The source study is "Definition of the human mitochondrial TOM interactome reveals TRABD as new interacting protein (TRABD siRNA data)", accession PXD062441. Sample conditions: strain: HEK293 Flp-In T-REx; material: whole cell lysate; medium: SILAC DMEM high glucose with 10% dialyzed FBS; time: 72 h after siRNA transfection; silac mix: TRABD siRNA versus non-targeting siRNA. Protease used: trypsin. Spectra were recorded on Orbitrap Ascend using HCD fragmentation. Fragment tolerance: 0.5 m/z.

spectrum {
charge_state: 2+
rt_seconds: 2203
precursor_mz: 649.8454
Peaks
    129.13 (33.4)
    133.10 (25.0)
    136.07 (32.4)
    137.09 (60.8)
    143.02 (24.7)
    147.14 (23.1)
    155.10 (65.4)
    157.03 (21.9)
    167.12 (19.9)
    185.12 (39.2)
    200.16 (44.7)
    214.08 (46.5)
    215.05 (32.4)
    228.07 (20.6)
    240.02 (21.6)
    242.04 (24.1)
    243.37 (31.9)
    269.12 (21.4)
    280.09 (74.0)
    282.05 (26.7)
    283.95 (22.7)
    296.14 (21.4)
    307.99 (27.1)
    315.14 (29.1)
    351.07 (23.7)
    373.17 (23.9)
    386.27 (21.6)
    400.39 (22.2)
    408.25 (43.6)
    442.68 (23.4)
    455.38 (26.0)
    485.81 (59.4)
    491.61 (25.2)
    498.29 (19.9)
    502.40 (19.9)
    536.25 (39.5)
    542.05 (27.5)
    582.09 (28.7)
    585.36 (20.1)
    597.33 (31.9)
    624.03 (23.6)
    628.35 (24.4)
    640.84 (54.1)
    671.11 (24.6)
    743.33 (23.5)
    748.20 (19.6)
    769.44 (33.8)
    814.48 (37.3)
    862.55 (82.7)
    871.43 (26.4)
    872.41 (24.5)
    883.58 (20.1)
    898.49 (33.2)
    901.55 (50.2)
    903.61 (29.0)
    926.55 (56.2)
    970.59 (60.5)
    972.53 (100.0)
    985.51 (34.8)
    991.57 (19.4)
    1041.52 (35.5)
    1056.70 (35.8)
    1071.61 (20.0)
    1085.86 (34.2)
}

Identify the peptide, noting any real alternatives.
AAALASGC[+57.0215]TVEIK[+8.0142]
Chance of being right: 99%

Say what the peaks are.
972.53 (y9), 155.10 (y1), 137.09 (y1-H2O), 640.84 (prec-H2O++), 901.55 (y8), 214.08 (b3), 814.48 (y7), 1085.86 (y10), 597.33 (y5), 143.02 (b2), 883.58 (y8-H2O)

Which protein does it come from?
Xaa-Arg dipeptidase (PM20D2, Q8IYS1), residues 296 to 308.